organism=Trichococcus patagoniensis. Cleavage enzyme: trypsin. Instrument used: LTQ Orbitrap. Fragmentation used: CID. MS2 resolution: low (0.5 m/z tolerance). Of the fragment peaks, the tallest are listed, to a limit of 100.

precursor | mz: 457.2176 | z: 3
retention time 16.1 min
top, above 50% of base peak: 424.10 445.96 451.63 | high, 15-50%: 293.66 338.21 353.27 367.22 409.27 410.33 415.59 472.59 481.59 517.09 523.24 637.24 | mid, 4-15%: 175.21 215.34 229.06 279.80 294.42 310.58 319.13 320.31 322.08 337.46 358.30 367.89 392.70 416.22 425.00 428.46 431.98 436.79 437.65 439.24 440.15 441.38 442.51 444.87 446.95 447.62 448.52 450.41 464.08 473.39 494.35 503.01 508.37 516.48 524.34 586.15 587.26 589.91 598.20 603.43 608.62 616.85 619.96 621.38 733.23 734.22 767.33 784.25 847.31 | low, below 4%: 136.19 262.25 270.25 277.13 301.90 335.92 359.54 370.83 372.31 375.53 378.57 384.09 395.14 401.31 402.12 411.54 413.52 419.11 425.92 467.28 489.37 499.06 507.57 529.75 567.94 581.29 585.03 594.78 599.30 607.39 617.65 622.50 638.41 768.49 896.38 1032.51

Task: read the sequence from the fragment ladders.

The precursor sits at m/z 457.2176 with charge 3+, so the neutral mass is 1368.631 Da.

y-ion ladder, read starting at the C-terminus, from H2O plus a proton (19.018):
y1 175.21: +156.19 = R
y2 338.21: +163.00 = Y
y3 409.27: +71.06 = A
y4 523.24: +113.97 = N
y5 637.24: +114.00 = N
The gap from the last y ion to the whole peptide (MH+) is 732.40, which corresponds to a stretch that the mass alone does not identify

b fragments, read from the N-terminus, starting with one proton (1.007):
b? 586.15: +585.14 = a stretch that the mass alone does not identify
b? 733.23: +147.08 = F
b? 847.31: +114.08 = N
b? 1032.51: +185.20 = a gap consistent with A + N, or G + K/Q
From the last b ion up to MH+ less water: 319.12 = a gap consistent with R + Y

Combined: <585.14>FNNAYR. These steps give only the mass of each gap.

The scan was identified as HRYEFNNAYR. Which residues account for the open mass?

The gap of 585.14 is HRYE, calculated 585.266.
Total: 1368.632 Da calculated, 1368.631 Da from the precursor.

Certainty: 99%
Assigned peaks: y1 (175.21), y2 (338.21), y3 (409.27), y4 (523.24), y5 (637.24), y9++ (616.85), b4 (586.15), b4++ (293.66), b5 (733.23), b5++ (367.22), b6 (847.31), b6++ (424.10), b7++ (481.59), b8 (1032.51), b8++ (517.09), y6-NH3 (767.33), b3-H2O (439.24), b3-NH3 (440.15), b6-H2O++ or b6-NH3++ (415.59), b7-H2O++ or b7-NH3++ (472.59), precursor-H2O+++ (451.63), immonium Y (136.19), y4 13C (524.34), b4 13C (587.26), y5 13C (638.41), b5 13C (734.22), y6-NH3 13C (768.49)